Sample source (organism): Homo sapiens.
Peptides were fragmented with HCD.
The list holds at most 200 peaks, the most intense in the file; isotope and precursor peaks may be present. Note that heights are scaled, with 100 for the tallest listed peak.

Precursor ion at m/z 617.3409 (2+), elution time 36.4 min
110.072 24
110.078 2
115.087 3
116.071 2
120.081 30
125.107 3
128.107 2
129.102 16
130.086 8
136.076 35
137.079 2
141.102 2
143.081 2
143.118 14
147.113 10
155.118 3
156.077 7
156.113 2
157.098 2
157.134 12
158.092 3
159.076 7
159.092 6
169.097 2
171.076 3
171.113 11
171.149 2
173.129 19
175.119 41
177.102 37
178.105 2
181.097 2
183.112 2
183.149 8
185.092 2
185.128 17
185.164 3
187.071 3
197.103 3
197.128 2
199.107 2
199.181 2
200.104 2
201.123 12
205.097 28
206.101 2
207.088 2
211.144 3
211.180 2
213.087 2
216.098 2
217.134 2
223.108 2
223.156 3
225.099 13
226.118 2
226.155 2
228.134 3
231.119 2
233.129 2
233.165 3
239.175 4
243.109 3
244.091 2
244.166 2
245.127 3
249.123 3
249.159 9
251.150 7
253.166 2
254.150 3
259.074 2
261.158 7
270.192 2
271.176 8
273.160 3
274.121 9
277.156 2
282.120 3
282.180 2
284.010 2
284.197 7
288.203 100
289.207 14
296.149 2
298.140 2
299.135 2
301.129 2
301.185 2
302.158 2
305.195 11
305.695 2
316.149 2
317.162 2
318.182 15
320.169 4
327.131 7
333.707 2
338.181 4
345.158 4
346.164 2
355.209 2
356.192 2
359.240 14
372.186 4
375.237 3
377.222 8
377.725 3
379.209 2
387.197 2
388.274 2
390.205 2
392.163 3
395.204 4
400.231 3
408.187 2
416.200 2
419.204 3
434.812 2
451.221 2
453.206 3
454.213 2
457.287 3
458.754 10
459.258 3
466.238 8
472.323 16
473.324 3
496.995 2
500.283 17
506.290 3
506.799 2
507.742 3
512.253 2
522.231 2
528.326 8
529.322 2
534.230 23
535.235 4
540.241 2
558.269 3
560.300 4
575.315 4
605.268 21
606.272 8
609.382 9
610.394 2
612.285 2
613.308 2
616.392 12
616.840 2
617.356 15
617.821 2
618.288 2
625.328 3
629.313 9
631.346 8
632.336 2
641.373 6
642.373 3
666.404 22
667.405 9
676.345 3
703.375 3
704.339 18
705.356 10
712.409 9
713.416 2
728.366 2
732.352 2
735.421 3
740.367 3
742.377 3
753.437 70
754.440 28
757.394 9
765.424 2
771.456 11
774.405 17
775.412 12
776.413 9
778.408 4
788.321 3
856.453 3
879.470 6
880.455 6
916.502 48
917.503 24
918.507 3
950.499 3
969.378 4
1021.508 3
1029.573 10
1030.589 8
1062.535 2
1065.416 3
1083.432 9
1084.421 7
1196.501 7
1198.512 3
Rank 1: GFLYSGHLALR
Conf.: high, 99%
PTMs: none
Chemical formula: C58H88N16O14
Calculated monoisotopic mass: 1232.6666 Da
Precursor error: +0.5 ppm
Bonds covered: 9 of 10
Protein: N-acetyllactosaminide beta-1,3-N-acetylglucosaminyltransferase 2 (B3GNT2, Q9NY97)
Position in protein: 308-318
Protein's organism: Homo sapiens
Neutral mass: 1232.667 Da
Order not fixed by the main ion series: G1-F2
Peaks accounted for:
- 175.119: y1
- 288.203: y2
- 359.240: y3
- 472.323: y4
- 609.382: y5
- 305.195: y5 2+
- 666.404: y6
- 333.707: y6 2+
- 753.437: y7
- 377.222: y7 2+
- 916.502: y8
- 458.754: y8 2+
- 205.097: b2
- 318.182: b3
- 158.092: y1-NH3
- 270.192: y2-H2O
- 271.176: y2-NH3
- 735.421: y7-H2O
- 506.290: y9-H2O 2+
- 177.102: a2
- 157.134: int(LA-CO)
- 185.128: int(LA)
- 223.156: int(HL-CO)
- 233.165: int(FL-CO)
- 249.159: int(LY-CO)
- 251.150: int(HL)
- 261.158: int(FL)
- 277.156: int(LY)
- 282.120: int(SGH)
- 379.209: int(GHLA)
- 395.204: int(SGHL)
- 110.072: Imm-H
- 120.081: Imm-F
- 136.076: Imm-Y
- 137.079: Imm-Y iso1
- 178.105: a2 iso1
- 206.101: b2 iso1
- 289.207: y2 iso1
- 305.695: y5 2+ iso1
- 377.725: y7 2+ iso1
- 459.258: y8 2+ iso1
- 473.324: y4 iso1
- 667.405: y6 iso1
- 754.440: y7 iso1
- 917.503: y8 iso1
- 918.507: y8 iso2